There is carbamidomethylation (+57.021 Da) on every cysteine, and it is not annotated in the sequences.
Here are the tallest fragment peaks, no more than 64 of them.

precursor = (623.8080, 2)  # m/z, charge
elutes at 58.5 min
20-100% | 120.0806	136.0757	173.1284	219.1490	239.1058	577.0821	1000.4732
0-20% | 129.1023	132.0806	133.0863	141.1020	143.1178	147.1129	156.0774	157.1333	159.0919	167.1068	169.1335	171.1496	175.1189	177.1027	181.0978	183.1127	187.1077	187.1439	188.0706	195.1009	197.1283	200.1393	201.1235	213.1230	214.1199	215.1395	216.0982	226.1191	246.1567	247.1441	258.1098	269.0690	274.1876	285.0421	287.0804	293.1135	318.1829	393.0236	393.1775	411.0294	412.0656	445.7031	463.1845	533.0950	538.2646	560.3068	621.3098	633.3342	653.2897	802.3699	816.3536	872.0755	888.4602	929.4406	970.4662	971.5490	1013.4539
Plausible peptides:
  FVALYDYEAR (confidence 99%)
Calculated mass: 1245.6030 Da; Backbone bonds with an ion: 7 of 9; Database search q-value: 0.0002; Residues whose order the peaks leave open: F1-V2, Y7-E8
Matched peaks: 120.08: Imm-F, 136.08: Imm-Y, 175.12: y1, 219.15: a2, 246.16: y2, 247.14: b2, 318.18: b3, 538.26: y4, 653.29: y5, 816.35: y6, 929.44: y7, 1000.47: y8

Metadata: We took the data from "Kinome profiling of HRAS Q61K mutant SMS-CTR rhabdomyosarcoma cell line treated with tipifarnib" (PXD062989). Organism(s): Homo sapiens. Sample details: strain: SMS-CTR; material: rhabdomyosarcoma cell line; genotype: HRAS Q61K mutant; extract: multiplexed kinase inhibitor bead enrichment. Protein digestion was performed with trypsin. Instrument: Q Exactive HF (fragmentation by HCD).